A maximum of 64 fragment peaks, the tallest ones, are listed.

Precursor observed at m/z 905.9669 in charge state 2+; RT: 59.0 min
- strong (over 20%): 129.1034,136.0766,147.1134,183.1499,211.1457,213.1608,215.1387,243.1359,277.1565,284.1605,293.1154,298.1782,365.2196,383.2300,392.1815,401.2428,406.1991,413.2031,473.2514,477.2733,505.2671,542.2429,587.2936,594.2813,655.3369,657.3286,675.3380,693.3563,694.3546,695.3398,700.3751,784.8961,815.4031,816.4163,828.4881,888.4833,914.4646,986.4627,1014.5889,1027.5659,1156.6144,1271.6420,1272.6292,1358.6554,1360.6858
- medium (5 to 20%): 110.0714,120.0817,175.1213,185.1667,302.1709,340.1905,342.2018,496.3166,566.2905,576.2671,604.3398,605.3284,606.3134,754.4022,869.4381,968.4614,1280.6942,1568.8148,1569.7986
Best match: LEPISDELVDINPNSR [99%]
Modified residues: none; Chemical formula: C77H127N21O29; Calculated monoisotopic mass: 1809.9109 Da; Error: +4.6 ppm; Share of listed intensity explained: 38%; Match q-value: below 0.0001; Protein: Mitochondrial distribution and morphology protein 10 (MDM10, P18409); Precursor neutral mass: 1809.919 Da
Assignments:
  175.12 y1
  215.14 a2
  243.14 b2
  298.18 PIS internal
  340.19 b3
  473.25 y4
  505.27 y9-H2O^2+
  587.29 y5
  655.34 b6
  700.38 y6
  784.90 y14^2+
  815.40 y7
  914.46 y8
  1027.57 y9
  1156.61 y10
  1271.64 y11
  1358.66 y12
  1568.81 y14

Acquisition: Derived from Saccharomyces cerevisiae. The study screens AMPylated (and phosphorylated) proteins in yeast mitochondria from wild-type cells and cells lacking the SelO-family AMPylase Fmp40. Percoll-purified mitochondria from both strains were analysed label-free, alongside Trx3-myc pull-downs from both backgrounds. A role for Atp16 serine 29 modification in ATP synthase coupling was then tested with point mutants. Sample conditions: material: mitochondria; genotype: wild type; method: Orbitrap Exploris 480, DDA positive mode. The digestion used trypsin. Fragment ions were generated by HCD.